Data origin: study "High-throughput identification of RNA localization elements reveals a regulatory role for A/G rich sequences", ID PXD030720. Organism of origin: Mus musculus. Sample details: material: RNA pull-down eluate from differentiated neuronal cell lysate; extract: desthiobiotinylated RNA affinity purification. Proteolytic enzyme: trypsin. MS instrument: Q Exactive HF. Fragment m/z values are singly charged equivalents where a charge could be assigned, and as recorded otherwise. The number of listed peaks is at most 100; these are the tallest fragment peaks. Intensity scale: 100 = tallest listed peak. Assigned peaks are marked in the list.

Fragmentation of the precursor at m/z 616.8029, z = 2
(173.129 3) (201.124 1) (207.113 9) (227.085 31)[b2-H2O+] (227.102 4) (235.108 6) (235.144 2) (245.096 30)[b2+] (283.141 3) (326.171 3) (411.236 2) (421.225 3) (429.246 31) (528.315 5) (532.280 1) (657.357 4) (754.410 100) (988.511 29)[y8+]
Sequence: (ac)-MARAM(ox)GPERR
Chance of being right: 45%
Alternative assignments: (ac)-M(ox)ARAMGPERR (prob. 10%)
Same sequence; the site is what is uncertain.